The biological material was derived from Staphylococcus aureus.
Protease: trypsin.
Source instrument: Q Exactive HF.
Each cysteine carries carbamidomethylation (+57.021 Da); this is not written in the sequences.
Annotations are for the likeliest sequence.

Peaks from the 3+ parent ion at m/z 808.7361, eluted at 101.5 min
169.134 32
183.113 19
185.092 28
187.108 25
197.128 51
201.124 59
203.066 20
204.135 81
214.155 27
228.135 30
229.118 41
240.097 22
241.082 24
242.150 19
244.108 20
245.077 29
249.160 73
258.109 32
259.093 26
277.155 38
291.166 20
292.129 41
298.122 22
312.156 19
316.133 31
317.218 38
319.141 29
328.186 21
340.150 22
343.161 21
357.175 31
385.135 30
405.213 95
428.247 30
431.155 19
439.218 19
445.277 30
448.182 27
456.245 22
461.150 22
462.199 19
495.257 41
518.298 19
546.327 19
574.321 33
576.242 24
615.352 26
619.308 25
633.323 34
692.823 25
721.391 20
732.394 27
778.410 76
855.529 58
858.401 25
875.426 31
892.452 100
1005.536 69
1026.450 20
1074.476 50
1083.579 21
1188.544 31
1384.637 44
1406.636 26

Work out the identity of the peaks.
y2 +GK (204.135); y3 +I (317.218); y4 +Q (445.277); y5 +E (574.321); y6 +F (721.391); y7 +G (778.410); y8 +N (892.452); y9 +I (1005.536); b2 +LY (277.155); b3 +Q (405.213); b4 +I (518.298); b5 +D (633.323); b6 +V (732.394); y2-17 (187.108); y4-17 (428.247); y8-17 (875.426); a2 (249.160); NGF internal (319.141); IDV internal (328.186); DVQ internal (343.161); QID internal (357.175); NGFE internal (448.182); QIDV internal (456.245); SDEE internal (461.150); GFEQ internal (462.199)

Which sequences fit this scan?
{"LYQIDVQSDEEVINGFEQIGK": "99%"}